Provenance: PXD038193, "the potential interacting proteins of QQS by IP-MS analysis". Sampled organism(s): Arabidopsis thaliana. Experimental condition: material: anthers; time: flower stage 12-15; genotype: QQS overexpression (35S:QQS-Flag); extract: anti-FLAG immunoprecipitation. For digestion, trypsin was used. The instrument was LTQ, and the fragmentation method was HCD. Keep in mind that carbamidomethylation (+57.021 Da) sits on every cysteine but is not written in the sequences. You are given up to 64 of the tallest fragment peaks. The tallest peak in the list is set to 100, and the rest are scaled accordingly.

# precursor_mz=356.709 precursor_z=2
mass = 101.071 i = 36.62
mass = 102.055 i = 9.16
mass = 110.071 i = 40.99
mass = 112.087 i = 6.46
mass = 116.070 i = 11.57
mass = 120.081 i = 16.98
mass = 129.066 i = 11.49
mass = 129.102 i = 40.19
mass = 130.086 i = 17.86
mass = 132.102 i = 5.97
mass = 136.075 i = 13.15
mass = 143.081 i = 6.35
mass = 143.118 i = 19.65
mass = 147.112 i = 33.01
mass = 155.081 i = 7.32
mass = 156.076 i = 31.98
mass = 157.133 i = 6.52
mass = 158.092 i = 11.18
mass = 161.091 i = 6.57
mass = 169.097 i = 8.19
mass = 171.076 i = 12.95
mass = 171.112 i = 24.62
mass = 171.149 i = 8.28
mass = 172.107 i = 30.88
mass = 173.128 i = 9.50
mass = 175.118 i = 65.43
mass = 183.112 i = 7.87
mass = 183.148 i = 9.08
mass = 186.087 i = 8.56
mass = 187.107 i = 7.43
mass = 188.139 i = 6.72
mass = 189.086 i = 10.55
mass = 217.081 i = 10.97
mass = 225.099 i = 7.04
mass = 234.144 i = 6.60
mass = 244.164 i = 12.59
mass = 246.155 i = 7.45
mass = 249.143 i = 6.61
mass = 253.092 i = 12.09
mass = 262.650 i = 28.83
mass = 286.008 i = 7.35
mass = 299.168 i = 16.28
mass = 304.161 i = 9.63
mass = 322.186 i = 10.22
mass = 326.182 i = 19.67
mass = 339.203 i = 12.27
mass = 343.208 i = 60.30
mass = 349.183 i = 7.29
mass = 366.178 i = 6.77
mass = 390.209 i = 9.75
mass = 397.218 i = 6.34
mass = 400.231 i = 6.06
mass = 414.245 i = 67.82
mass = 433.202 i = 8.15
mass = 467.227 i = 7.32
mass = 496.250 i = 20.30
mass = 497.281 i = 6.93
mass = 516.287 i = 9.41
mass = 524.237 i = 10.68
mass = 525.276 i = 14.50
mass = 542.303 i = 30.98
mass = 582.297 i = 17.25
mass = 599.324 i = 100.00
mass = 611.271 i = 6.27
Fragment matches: y1 (116.070), y2 (187.107), y3 (343.208), y4 (414.245), y5 (542.303), y6 (599.324), b2 (171.112), b3 (299.168), y2-H2O (169.097), y3-NH3 (326.182), y4-NH3 (397.218), y5-NH3 (525.276), y6-NH3 (582.297), a2 (143.118), Q immonium (101.071), R-NH3 immonium (112.087)
Sequence: IGQARAP - 70%; anything else - 30%
Neutral mass: 711.403 Da